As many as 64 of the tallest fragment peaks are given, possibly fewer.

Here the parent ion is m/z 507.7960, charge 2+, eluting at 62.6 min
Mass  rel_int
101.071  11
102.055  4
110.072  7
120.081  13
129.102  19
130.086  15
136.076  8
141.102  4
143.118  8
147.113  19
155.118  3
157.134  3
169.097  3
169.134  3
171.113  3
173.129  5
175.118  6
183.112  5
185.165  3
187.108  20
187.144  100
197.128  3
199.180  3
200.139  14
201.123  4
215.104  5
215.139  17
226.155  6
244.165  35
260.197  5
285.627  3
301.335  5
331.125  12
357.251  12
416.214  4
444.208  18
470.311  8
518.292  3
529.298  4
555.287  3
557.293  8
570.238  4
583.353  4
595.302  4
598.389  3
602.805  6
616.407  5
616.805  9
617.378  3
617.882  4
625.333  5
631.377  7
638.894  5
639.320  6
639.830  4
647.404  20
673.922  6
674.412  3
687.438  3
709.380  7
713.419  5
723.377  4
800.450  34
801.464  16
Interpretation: TLSDQLLPK - very high, 99%
Precursor mass error: +1.7 ppm
Share of listed intensity explained: 54%
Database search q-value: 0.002
Source protein: Nck-associated protein 1 (Nckap1, P28660)
Measured neutral mass: 1013.577 Da
Cleavage: one end was not made by the enzyme
Assigned peaks: 101.07 -> immonium Q | 129.10 -> y1-H2O | 130.09 -> y1-NH3 | 147.11 -> y1 | 173.13 -> LS-CO internal | 183.11 -> LS-H2O internal | 187.14 -> a2 | 197.13 -> b2-H2O | 201.12 -> LS internal | 215.14 -> b2 | 226.16 -> y2-H2O | 244.17 -> y2 | 331.13 -> SDQ internal | 357.25 -> y3 | 444.21 -> LSDQ internal | 598.39 -> y5 | 713.42 -> y6 | 800.45 -> y7

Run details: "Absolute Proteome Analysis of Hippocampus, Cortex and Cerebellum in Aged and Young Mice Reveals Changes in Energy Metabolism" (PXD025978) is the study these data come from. The sample originates from Mus musculus. The sample: strain: C57BL/10J; extract: SDS lysate, MED FASP LysC and trypsin digest. Peptides were generated by digestion with trypsin. Acquisition: HCD on Q Exactive HF.